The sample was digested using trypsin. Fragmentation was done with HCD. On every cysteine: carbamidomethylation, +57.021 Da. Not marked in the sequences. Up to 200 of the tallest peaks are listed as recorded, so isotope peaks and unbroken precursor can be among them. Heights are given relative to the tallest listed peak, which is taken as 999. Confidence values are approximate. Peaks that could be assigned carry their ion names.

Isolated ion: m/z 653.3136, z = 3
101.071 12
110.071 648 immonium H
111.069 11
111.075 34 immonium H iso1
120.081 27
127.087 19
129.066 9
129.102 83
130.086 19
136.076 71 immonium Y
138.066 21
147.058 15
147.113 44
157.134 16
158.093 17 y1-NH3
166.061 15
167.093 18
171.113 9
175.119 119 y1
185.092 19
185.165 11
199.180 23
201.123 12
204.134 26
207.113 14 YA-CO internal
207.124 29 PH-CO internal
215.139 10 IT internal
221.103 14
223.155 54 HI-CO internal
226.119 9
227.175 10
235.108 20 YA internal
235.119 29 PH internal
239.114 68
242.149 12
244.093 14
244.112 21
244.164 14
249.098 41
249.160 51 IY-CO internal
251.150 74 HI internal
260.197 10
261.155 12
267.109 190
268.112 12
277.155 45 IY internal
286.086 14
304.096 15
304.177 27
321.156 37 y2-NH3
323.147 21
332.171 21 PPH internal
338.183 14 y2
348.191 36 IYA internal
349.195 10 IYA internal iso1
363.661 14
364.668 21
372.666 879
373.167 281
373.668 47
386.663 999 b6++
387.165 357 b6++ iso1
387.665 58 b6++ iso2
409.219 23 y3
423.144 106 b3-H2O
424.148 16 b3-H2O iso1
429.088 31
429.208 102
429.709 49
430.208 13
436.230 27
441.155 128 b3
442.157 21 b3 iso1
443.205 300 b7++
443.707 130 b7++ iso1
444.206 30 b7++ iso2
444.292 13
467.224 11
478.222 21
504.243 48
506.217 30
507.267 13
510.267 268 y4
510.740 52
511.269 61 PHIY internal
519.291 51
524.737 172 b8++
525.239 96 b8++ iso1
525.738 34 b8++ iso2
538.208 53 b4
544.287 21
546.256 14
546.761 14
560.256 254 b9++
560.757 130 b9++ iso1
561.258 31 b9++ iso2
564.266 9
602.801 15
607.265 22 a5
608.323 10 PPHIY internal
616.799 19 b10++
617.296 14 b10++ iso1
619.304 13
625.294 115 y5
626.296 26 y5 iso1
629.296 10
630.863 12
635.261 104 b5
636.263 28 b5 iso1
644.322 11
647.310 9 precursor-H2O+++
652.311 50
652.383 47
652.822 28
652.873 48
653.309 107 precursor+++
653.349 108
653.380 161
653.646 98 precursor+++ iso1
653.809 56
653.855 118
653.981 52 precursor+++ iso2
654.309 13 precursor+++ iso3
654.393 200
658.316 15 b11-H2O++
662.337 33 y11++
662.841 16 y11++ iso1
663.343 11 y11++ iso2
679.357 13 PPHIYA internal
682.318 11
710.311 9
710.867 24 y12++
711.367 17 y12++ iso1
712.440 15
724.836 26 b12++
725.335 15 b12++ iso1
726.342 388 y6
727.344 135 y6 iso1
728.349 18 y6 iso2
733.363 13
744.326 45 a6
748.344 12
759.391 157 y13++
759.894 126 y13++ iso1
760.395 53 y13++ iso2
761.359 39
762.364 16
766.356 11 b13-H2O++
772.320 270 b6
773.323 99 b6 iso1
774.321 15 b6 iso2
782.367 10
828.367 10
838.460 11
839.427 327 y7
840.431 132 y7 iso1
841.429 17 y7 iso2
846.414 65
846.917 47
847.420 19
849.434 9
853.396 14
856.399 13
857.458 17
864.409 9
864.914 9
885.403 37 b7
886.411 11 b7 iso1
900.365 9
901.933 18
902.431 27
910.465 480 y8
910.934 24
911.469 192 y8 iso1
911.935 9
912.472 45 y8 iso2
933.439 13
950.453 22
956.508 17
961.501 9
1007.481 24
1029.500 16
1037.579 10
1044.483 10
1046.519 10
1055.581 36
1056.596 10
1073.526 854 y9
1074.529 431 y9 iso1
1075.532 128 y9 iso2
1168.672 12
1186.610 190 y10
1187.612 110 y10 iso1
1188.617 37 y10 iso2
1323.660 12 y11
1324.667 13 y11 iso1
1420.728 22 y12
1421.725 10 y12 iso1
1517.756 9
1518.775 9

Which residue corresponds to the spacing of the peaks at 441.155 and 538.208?
Taking the difference yields 97.053, in agreement with proline (P), residue mass 97.053.

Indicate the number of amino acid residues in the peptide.
The peptide is 16 residues long.

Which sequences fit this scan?
[Carbamyl]-HEMPPHIYAITDTAYR
Conf.: very strong, 99%

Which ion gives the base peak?
The peak at m/z 386.663 belongs to b6++, i.e. the first 6 residues (HEMPPH), charge 2+.